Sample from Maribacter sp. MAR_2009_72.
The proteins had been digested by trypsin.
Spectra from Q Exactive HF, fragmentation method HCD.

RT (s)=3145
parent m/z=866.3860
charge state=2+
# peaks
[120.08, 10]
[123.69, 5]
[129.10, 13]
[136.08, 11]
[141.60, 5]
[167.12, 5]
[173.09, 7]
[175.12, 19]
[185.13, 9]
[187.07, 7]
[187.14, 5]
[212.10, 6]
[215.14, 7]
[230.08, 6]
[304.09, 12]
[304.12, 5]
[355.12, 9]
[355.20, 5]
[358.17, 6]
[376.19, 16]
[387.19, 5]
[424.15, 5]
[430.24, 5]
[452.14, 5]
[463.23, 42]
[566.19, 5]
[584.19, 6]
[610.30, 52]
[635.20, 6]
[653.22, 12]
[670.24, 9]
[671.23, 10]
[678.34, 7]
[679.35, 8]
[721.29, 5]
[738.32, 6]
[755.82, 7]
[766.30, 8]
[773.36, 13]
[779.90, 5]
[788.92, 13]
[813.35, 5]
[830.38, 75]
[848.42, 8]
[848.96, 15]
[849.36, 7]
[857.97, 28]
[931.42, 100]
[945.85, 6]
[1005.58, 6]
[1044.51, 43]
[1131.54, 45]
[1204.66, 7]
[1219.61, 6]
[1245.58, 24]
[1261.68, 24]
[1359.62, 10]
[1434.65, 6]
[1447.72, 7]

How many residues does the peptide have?
Length: 16 residues.

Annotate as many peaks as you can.
931.42: y8, 830.38: y7, 610.30: y5, 1131.54: y10, 1044.51: y9, 463.23: y4, 1245.58: y11, 175.12: y1, 376.19: y3, 773.36: y6, 136.08: Y immonium, 671.23: b7-NH3, 120.08: F immonium, 1359.62: y12, 355.12: b4-H2O, 670.24: b7-H2O, 215.14: internal LT, 187.07: b2, 230.08: internal DN, 584.19: b6-NH3, 813.35: y7-NH3, 187.14: internal LT-CO

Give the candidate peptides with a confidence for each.
EGADNNSLTGYFSSNR [high, 99%]

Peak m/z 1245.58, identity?
The peak at m/z 1245.58 is y11: the last 11 residues (NSLTGYFSSNR), charge 1+.

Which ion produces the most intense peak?
The m/z 931.42 peak is y8, meaning the last 8 residues (TGYFSSNR), charge 1+.

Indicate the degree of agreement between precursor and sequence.
Theoretical m/z 866.3821; mass error +4.5 ppm.